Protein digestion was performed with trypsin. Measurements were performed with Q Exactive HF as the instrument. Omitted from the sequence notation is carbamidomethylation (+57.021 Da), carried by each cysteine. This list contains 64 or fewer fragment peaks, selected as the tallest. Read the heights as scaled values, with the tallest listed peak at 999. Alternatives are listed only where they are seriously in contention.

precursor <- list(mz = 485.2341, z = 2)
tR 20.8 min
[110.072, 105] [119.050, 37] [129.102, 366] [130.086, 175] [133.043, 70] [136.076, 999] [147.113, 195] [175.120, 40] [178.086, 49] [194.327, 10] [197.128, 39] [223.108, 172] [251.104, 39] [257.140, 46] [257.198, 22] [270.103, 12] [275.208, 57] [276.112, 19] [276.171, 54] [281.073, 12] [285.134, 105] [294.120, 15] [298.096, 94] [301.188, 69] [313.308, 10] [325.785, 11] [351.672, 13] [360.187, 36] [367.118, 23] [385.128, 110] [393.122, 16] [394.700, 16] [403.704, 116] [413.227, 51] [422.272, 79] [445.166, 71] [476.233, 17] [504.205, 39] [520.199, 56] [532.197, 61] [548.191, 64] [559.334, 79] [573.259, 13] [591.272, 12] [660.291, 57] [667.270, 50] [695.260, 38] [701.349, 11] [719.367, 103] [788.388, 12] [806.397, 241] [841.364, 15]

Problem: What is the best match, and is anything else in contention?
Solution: YSCHFKK
ID confidence: 99%

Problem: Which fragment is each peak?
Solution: 110.072 H immonium; 129.102 y1-H2O; 130.086 y1-NH3; 133.043 C(cam) immonium; 136.076 Y immonium; 147.113 y1; 223.108 a2; 251.104 b2; 257.140 int. HF-CO; 257.198 y2-H2O; 270.103 int. CH-CO; 275.208 y2; 276.171 int. FK; 285.134 int. HF; 298.096 int. CH; 351.672 y5-NH3++; 360.187 y5++; 367.118 int. SCH-H2O; 385.128 int. SCH; 393.122 b3-H2O; 394.700 y6-H2O++; 403.704 y6++; 413.227 int. HFK; 422.272 y3; 445.166 int. CHF; 476.233 precursor-H2O++; 520.199 a4; 532.197 int. SCHF; 548.191 b4; 559.334 y4; 573.259 int. CHFK; 667.270 a5; 695.260 b5; 719.367 y5; 788.388 y6-H2O; 806.397 y6

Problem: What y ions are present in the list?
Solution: y1, y2, y3, y4, y5 and y6.

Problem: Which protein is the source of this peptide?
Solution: Prolyl endopeptidase (PREP, P48147), residues 76 to 82.